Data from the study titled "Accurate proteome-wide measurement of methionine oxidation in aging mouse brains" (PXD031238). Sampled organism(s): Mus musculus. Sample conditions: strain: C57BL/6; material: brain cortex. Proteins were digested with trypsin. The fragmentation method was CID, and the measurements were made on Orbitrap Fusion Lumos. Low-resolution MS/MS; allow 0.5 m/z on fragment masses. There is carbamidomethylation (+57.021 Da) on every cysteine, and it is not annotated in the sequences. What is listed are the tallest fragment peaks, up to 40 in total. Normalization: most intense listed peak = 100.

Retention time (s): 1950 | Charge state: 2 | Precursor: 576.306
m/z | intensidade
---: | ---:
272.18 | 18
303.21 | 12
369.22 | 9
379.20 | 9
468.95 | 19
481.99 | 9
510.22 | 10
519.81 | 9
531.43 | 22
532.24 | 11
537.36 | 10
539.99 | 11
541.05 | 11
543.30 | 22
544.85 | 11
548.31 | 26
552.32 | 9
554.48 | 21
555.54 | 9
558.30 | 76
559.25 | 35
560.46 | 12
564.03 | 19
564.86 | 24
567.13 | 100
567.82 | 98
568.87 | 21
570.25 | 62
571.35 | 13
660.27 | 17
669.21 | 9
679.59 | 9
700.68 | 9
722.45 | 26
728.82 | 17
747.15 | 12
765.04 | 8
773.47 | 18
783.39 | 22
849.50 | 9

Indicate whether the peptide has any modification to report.
No reportable modification.

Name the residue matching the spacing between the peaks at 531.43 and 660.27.
The separation is 128.84, consistent with glutamate (E) at residue mass 129.04.

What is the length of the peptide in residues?
9 residues long.

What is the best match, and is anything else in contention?
TNYLELDRK, almost certain

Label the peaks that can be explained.
303.21 y2 | 531.43 y4 | 660.27 y5 | 773.47 y6 | 468.95 y7++ | 379.20 b3 | 849.50 b7 | 567.13 p-H2O++ | 532.24 y4 M+1

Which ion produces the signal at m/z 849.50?
At m/z 849.50 the ion is b7, which denotes the first 7 residues (TNYLELD), charge 1+.

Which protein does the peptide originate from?
Syntaxin-binding protein 3 (Stxbp3, Q60770), residues 519 to 527.